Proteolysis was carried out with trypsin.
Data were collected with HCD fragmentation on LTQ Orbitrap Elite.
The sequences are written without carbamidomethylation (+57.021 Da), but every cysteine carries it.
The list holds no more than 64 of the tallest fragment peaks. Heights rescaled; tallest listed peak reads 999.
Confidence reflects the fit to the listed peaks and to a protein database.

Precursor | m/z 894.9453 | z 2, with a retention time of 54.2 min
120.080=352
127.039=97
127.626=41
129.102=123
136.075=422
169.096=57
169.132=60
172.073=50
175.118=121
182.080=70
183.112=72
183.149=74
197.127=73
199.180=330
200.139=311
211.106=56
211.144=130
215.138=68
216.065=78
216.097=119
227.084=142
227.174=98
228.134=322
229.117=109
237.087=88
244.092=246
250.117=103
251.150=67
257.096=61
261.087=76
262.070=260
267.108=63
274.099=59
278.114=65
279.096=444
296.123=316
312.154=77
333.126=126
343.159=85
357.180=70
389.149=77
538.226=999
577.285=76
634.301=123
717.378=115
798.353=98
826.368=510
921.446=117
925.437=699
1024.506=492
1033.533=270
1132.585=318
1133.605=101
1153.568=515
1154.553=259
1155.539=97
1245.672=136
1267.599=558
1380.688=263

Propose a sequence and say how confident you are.
* LLDSMHEVVENLLNY, near certain

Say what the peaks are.
136.075: imm Y; 182.080: y1; 199.180: a2; 200.139: int NL-CO; 216.097: int EN-CO; 227.174: b2; 228.134: int NL; 229.117: int LD; 244.092: int EN; 267.108: int HE; 278.114: y2-H2O; 279.096: y2-NH3; 296.123: y2; 343.159: int VEN; 577.285: b10^2+; 634.301: b11^2+; 826.368: b7; 925.437: b8; 1024.506: b9; 1153.568: b10; 1267.599: b11; 1380.688: b12

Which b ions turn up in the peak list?
b2, b7, b8, b9, b10, b11 and b12.

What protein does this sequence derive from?
Glucocorticoid receptor (NR3C1, P04150), residues 721 to 735.